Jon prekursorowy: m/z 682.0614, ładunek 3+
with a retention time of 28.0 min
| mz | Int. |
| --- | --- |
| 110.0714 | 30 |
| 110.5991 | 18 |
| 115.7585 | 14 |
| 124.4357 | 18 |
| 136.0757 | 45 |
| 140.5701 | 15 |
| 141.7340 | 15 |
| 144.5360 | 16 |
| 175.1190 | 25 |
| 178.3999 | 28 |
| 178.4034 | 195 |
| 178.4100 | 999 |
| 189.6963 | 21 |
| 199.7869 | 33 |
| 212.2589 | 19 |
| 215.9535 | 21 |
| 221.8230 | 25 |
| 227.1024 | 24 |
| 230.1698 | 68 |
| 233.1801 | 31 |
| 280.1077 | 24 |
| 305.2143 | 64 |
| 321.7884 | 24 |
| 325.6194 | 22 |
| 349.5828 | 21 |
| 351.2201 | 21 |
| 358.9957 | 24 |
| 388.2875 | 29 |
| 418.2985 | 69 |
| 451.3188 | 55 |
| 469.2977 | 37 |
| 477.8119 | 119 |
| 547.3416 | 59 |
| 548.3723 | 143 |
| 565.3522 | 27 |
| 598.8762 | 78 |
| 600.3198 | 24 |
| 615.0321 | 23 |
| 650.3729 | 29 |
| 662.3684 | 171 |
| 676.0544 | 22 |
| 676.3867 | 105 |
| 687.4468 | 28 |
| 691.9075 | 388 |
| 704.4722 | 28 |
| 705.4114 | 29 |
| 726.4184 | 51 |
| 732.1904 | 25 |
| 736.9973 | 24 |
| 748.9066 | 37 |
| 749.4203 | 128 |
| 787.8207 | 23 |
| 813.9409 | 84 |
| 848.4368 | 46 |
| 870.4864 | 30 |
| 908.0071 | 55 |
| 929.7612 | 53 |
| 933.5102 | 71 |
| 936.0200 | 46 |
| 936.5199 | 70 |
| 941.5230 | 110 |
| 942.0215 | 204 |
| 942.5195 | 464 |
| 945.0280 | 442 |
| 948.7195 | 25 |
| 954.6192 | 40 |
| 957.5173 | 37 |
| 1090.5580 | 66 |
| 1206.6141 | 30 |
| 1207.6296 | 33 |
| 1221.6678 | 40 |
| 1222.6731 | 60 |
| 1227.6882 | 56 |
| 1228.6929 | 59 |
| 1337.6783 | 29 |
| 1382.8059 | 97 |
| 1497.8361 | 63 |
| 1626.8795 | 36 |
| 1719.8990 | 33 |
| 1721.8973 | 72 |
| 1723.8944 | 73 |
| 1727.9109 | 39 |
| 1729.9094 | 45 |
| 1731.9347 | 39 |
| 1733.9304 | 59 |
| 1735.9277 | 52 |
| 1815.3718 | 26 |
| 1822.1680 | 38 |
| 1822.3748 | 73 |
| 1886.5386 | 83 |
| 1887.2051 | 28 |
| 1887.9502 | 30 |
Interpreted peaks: 110.0714 H immonium, 305.2143 whole tag, 418.2985 b1, 451.3188 y1, 469.2977 y5-NH3(2+), 477.8119 y5(2+), 547.3416 b2, 548.3723 y2, 598.8762 y7(2+), 662.3684 b3, 676.0544 precursor-H2O(3+), 676.3867 precursor-NH3(3+), 687.4468 y3-NH3, 691.9075 y9(2+), 704.4722 y3, 748.9066 b10(2+), 749.4203 y10(2+), 813.9409 y11(2+), 848.4368 b5, 954.6192 y5, 1090.5580 b7, 1382.8059 y9, 1497.8361 y10, 1626.8795 y11
Peptide matches:
1) (tmtpro)-LEN(deam)GELEHIRPK(tmtpro) - 0.99
Modified residues: a TMTpro tag on the N-terminus, deamidation on N3 and a TMTpro tag on K12 | Chemical formula: C78[13C]14H152N20[15N]4O27 | Monoisotopic mass: 2043.1610 Da | Precursor error: +0.7 ppm | Backbone bonds with an ion: 8 of 11 | Species: Homo sapiens | Precursor neutral mass: 2043.162 Da

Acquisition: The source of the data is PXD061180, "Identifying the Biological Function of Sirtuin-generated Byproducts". Sample source (organism): Homo sapiens. Conditions of this sample: strain: HCT116; material: cell lysate; extract: soluble fraction after 48-58 °C heat gradient; multiplexed treatments: water control, O-acetyl-ADP-ribose, ADP-ribose, nicotinamide, NAD, AMP (1 mM each). Proteolysis: trypsin. MS2 spectra: HCD, acquired on Orbitrap Fusion Lumos.